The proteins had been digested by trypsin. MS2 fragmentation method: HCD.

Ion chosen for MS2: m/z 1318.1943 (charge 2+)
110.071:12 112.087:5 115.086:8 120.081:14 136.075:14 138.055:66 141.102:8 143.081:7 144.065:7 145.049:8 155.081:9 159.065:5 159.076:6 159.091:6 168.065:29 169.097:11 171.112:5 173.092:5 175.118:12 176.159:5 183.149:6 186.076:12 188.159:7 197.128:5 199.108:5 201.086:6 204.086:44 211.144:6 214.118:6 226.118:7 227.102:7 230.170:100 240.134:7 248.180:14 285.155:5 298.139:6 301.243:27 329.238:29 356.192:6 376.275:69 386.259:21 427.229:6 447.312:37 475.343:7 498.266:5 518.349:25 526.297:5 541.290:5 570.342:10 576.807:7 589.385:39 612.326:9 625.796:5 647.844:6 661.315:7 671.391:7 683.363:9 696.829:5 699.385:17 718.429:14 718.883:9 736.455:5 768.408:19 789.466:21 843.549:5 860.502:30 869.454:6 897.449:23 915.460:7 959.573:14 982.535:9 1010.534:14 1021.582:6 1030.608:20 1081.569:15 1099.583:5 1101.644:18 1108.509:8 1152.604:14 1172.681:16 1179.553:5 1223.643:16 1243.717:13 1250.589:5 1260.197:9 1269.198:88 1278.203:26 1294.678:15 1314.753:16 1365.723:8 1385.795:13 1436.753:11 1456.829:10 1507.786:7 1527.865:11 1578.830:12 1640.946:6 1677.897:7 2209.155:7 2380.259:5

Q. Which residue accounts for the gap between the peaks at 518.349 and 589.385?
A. The residue matching the gap of 71.036 is alanine (A), residue mass 71.037.

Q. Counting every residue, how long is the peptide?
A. It has 24 residues.

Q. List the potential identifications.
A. (tmt)-VGPSES(ph)EIAAAAAAAAVAAEAAAK(tmt)
Confidence: very high, 99%
Next best: none

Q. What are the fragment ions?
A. 376.275 -> y(1) | 447.312 -> y(2) | 518.349 -> y(3) | 589.385 -> y(4) | 718.429 -> y(5) | 789.466 -> y(6) | 860.502 -> y(7) | 959.573 -> y(8) | 1030.608 -> y(9) | 1101.644 -> y(10) | 1172.681 -> y(11) | 1243.717 -> y(12) | 1314.753 -> y(13) | 1385.795 -> y(14) | 1456.829 -> y(15) | 1527.865 -> y(16) | 1640.946 -> y(17) | 329.238 -> b(1) | 386.259 -> b(2) | 570.342 -> b(4) | 699.385 -> b(5) | 1108.509 -> b(8) | 1179.553 -> b(9) | 1250.589 -> b(10) | 2209.155 -> y(23)-H3PO4 | 768.408 -> b(6)-H3PO4 | 897.449 -> b(7)-H3PO4 | 1010.534 -> b(8)-H3PO4 | 1081.569 -> b(9)-H3PO4 | 1152.604 -> b(10)-H3PO4 | 1223.643 -> b(11)-H3PO4 | 1294.678 -> b(12)-H3PO4 | 1365.723 -> b(13)-H3PO4 | 1436.753 -> b(14)-H3PO4 | 1507.786 -> b(15)-H3PO4 | 1578.830 -> b(16)-H3PO4 | 1677.897 -> b(17)-H3PO4 | 301.243 -> a(1) | 671.391 -> a(5) | 1269.198 -> precursor-H3PO4(2+) | 115.086 -> internal-AA-CO | 143.081 -> internal-AA | 155.081 -> internal-GP | 171.112 -> internal-AV | 173.092 -> internal-AE-CO | 201.086 -> internal-AE | 214.118 -> internal-AAA | 285.155 -> internal-AAAA | 230.170 -> cleaved tag

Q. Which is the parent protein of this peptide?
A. Methionine synthase reductase (CHLRE_16g683550v5, A0A2K3CUX5), residues 904 to 927.

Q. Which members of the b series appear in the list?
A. b1, b2, b4, b5, b8, b9 and b10.

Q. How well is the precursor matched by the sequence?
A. The computed m/z is 1318.1909; the error is therefore +2.6 ppm.

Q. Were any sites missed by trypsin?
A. None.